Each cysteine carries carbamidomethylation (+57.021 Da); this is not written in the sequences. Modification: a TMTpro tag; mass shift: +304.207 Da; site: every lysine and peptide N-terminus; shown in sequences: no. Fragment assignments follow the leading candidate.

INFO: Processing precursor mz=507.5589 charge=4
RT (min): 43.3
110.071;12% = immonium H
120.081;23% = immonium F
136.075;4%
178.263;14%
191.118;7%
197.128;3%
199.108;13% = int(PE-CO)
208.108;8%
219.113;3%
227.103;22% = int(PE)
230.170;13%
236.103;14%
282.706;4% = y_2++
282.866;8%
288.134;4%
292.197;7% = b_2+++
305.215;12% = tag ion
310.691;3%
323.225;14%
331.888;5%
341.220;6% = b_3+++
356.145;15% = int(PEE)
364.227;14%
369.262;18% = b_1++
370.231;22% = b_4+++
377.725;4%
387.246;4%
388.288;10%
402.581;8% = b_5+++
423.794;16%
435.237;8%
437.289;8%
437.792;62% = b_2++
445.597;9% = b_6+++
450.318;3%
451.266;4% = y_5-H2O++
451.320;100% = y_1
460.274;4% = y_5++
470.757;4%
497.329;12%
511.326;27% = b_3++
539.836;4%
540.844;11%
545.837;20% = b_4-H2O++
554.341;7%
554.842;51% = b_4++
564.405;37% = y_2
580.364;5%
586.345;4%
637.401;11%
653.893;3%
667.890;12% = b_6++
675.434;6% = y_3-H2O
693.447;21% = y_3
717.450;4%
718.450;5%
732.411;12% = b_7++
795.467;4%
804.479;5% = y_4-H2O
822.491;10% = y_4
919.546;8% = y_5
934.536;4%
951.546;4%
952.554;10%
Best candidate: KHFSPEELK
Chance of being right: 99%
Modified residues: only the fixed ones
Elemental formula: C75[13C]21H154N16[15N]6O24
Precursor error: +1.6 ppm
Share of listed intensity explained: 68%
Bond coverage: 8 of 8
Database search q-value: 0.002
Protein: Alpha-crystallin B chain (Cryab, P23927)
Specificity: one end was not made by the enzyme
Order not shown by the fragments: none

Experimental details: Taxonomy: Mus musculus. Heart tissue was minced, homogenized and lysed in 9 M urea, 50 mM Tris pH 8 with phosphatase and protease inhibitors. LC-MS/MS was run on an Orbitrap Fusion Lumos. The sample: material: heart. The protein sample was treated with trypsin for digestion. Acquisition details: instrument Orbitrap Fusion Lumos, fragmentation HCD.